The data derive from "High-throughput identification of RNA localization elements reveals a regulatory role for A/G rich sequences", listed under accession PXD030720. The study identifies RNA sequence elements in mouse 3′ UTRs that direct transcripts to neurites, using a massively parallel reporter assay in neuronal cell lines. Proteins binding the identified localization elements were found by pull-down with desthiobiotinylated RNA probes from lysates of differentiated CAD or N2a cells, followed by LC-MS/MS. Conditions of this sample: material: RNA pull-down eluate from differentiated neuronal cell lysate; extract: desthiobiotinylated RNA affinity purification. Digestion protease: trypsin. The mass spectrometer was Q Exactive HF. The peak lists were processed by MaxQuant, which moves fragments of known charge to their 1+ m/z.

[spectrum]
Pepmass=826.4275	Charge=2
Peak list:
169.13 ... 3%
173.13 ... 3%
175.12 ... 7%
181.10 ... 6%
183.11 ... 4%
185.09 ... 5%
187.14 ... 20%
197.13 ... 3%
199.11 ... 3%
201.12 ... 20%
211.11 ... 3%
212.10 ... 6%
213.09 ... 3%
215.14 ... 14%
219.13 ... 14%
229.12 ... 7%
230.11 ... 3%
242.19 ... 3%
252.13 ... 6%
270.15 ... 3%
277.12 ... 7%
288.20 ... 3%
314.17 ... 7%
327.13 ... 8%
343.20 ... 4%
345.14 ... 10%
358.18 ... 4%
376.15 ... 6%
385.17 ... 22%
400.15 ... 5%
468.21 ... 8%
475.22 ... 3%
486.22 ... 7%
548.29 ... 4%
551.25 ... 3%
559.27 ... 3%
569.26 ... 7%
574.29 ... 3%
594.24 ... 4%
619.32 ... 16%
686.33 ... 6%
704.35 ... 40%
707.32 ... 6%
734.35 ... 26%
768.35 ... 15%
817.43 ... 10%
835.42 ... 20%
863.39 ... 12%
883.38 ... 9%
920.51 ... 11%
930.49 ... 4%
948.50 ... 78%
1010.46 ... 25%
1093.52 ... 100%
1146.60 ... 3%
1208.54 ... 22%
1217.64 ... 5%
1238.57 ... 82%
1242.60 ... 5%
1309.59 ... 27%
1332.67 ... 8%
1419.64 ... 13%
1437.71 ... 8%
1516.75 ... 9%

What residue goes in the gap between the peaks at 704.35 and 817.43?
Peak-to-peak difference 113.08; matches leucine or isoleucine (L/I), residue mass 113.08.

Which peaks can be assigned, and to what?
219.13 y2
704.35 y7
817.43 y8
242.19 b2
835.42 b7
948.50 b8
1146.60 b10
1217.64 b11
1332.67 b12
201.12 y2-H2O
686.33 y7-H2O
930.49 b8-H2O
1516.75 b14-H2O
920.51 a8
252.13 internal-PTA-H2O
270.15 internal-PTA
385.17 internal-PTAD
486.22 internal-PTADT

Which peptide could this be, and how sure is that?
KIYSDEVLPTADTTV, 0.99